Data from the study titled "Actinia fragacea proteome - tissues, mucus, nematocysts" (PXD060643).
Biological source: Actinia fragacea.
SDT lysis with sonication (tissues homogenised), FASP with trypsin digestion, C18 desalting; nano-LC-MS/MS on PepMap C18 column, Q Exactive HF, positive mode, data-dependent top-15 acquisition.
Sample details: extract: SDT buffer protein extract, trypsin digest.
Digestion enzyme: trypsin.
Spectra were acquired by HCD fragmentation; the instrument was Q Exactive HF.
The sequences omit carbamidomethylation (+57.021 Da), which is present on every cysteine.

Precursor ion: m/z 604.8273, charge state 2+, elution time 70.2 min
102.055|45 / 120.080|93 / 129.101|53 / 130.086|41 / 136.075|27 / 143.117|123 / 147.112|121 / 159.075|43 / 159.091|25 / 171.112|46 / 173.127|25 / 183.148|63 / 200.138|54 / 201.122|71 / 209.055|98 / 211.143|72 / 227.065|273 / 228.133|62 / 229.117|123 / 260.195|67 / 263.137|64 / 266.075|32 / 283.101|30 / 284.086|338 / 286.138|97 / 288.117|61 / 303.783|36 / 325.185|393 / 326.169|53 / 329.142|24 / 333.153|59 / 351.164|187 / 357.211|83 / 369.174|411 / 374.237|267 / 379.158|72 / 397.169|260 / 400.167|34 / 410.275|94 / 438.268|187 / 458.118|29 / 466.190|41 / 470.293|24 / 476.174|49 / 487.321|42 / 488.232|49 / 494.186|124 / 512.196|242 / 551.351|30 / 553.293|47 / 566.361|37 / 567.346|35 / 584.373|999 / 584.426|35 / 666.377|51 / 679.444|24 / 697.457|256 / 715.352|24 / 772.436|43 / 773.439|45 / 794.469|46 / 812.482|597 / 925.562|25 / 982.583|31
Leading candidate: EN(-nh3)GIDLPINIK [75%]; none of these [25%]
Measured neutral mass: 1207.640 Da
Labelled peaks: y1 147.112; y2 260.195; y3 374.237; y4 487.321; y5 584.373; y6 697.457; y7 812.482; y8 925.562; y9 982.583; b2 227.065; b3 284.086; b4 397.169; b5 512.196; y1-H2O 129.101; y1-NH3 130.086; y3-NH3 357.211; y4-NH3 470.293; y5-NH3 567.346; y7-H2O 794.469; b2-H2O 209.055; b3-H2O 266.075; b4-H2O 379.158; b5-H2O 494.186; a1 102.055; a4 369.174; int(GI-CO) 143.117; int(GI) 171.112; int(LP-CO) 183.148; int(IN-CO) 200.138; int(ID-CO) 201.122; int(LP) 211.143; int(IN) 228.133; int(ID) 229.117; int(GID) 286.138; int(PIN) 325.185; int(DLP) 326.169; int(LPIN) 438.268